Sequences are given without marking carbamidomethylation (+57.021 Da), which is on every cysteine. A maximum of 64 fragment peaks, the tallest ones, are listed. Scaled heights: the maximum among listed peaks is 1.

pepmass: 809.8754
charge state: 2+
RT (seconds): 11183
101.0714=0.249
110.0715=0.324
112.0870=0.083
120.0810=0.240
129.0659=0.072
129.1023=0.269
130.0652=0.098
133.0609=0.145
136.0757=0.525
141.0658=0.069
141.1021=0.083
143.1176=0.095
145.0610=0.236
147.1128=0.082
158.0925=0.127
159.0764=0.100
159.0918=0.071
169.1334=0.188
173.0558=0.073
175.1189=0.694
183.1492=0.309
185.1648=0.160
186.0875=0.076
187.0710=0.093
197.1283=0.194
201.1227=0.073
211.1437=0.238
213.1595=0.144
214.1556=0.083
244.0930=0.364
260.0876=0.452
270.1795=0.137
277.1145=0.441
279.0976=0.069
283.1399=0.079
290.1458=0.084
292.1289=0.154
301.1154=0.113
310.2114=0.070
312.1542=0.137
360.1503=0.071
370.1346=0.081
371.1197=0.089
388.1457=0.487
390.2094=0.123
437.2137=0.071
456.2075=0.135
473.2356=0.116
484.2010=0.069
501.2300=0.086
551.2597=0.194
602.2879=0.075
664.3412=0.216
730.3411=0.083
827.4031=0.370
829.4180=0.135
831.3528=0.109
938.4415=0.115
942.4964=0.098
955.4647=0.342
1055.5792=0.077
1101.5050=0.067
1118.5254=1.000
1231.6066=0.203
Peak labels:
y1 +R	175.1189
y2 +D	290.1458
y3 +F	437.2137
y4 +N	551.2597
y5 +L	664.3412
y6 +Y	827.4031
y7 +Q	955.4647
y8 +Y	1118.5254
y9 +I	1231.6066
b2 +SG	145.0610
b3 +D	260.0876
b4 +Q	388.1457
b5 +I	501.2300
y1-NH3	158.0925
y7-NH3	938.4415
y8-NH3	1101.5050
b4-H2O	370.1346
b4-NH3	371.1197
b5-NH3	484.2010
a4	360.1503
a5	473.2356
int GD	173.0558
int DQ	244.0930
int YQ	292.1289
int GDQ	301.1154
Imm-Q	101.0714
Imm-R-NH3	112.0870
Imm-F	120.0810
Imm-Y	136.0757
Interpretation: SGDQIYQYLNFDR (confidence 99%)
Monoisotopic mass: 1617.7423 Da | Error: -3.8 ppm | Bond coverage: 11 of 12 | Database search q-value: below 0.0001 | Precursor neutral mass: 1617.736 Da

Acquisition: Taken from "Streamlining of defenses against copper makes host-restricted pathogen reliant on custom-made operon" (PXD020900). Organism: Bordetella bronchiseptica. Recorded for this sample: material: cells; medium: Stainer-Scholte medium. Protease used: trypsin. Instrument: Q Exactive.